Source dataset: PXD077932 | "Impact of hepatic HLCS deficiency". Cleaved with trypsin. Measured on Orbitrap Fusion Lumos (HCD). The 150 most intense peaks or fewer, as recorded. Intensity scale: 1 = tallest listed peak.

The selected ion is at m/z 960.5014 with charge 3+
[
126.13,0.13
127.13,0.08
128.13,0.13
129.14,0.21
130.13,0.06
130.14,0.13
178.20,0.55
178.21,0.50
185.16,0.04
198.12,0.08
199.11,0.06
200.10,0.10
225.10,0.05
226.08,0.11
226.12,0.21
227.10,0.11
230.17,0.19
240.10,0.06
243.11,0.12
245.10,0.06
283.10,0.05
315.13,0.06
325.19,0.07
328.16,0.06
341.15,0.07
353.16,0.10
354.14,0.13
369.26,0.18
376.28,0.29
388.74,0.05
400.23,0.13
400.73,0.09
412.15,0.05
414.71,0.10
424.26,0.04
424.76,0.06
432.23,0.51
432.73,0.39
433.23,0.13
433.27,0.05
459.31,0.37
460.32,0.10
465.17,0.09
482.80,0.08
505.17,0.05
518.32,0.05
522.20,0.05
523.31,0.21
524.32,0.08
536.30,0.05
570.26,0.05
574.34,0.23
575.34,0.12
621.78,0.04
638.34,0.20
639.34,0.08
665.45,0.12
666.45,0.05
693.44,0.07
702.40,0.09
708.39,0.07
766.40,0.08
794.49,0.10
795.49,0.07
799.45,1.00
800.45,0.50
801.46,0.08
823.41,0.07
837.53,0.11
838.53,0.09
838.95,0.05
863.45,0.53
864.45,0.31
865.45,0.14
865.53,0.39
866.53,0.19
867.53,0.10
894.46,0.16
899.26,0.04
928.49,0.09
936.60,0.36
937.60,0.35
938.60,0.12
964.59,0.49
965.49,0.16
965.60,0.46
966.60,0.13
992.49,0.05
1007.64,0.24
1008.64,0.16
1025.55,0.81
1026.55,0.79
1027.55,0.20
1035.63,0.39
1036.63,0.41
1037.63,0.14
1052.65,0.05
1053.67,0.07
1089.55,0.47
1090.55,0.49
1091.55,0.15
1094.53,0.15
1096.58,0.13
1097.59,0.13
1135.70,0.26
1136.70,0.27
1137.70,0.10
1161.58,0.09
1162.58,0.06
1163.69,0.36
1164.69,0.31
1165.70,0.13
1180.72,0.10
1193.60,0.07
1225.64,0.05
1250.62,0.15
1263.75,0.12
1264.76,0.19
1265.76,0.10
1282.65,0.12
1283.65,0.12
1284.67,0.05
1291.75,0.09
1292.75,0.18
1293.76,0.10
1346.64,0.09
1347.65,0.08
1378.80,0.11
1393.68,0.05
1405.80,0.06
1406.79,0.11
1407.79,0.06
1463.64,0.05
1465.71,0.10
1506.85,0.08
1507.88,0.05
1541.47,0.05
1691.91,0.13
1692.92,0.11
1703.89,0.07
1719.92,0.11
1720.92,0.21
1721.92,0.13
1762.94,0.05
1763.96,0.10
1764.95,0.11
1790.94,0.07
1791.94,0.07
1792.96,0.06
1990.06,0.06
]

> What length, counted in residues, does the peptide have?
A total of 24 residues.

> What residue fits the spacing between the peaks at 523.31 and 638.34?
The spacing comes out at 115.03. That corresponds to aspartate (D), residue mass 115.03.

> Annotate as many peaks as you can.
376.28: y1 +K(+229.16), 523.31: y2 +M(+15.99), 638.34: y3 +D, 766.40: y4 +Q, 863.45: y5 +P, 432.23: y5++, 992.49: y6 +E, 1089.55: y7 +P, 1346.64: y10 +GEA, 369.26: b3 +VLR, 693.44: b6 +PQV, 794.49: b7 +T, 865.53: b8 +A, 433.27: b8++, 964.59: b9 +V, 482.80: b9++, 1035.63: b10 +A, 518.32: b10++, 1163.69: b11 +Q, 1291.75: b12 +Q, 1405.80: b13 +N, 1719.92: b16 +QGE, 1790.94: b17 +A, 459.31: y2-CH4SO, 574.34: y3-CH4SO, 702.40: y4-CH4SO, 799.45: y5-CH4SO, 400.23: y5-CH4SO++, 928.49: y6-CH4SO, 1025.55: y7-CH4SO, 1096.58: y8-CH4SO, 1282.65: y10-CH4SO, 388.74: b7-H2O++, 424.26: b8-H2O++, 185.16: a2, 665.45: a6, 837.53: a8, 936.60: a9, 1007.64: a10, 1135.70: a11, 1263.75: a12, 1691.91: a16, 315.13: int QGE, 325.19: int PQV, 328.16: int AQQ, 341.15: int PQD, 230.17: cleaved tag, 126.13: tag reporter, 127.13: tag reporter, 128.13: tag reporter, 129.14: tag reporter, 130.13: tag reporter, 130.14: tag reporter, 400.73: y5-CH4SO++ M+1, 432.73: y5++ M+1, 433.23: y5++ M+2, 460.32: y2-CH4SO M+1, 524.32: y2 M+1, 575.34: y3-CH4SO M+1, 639.34: y3 M+1, 666.45: a6 M+1, 795.49: b7 M+1, 800.45: y5-CH4SO M+1, 801.46: y5-CH4SO M+2, 838.53: a8 M+1, 864.45: y5 M+1, 865.45: y5 M+2, 866.53: b8 M+1, 867.53: b8 M+2, 937.60: a9 M+1, 938.60: a9 M+2, 965.60: b9 M+1, 966.60: b9 M+2, 1008.64: a10 M+1, 1026.55: y7-CH4SO M+1, 1027.55: y7-CH4SO M+2, 1036.63: b10 M+1, 1037.63: b10 M+2, 1090.55: y7 M+1, 1091.55: y7 M+2, 1097.59: y8-CH4SO M+1, 1136.70: a11 M+1, 1137.70: a11 M+2, 1164.69: b11 M+1, 1165.70: b11 M+2, 1283.65: y10-CH4SO M+1, 1347.65: y10 M+1, 1692.92: a16 M+1, 1720.92: b16 M+1, 1721.92: b16 M+2, 1791.94: b17 M+1, 1792.96: b17 M+2

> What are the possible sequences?
1. VLRPQVTAVAQQNQGEAPEPQDM(+15.99)K(+229.16) 99%

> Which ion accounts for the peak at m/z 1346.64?
The peak at m/z 1346.64 is the ion y10, which here means the last 10 residues (GEAPEPQDMK), charge 1+.

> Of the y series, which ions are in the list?
y1, y2, y3, y4, y5, y6, y7 and y10.

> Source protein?
Cytoplasmic dynein 1 heavy chain 1 (Dync1h1, Q9JHU4), residues 481 to 504.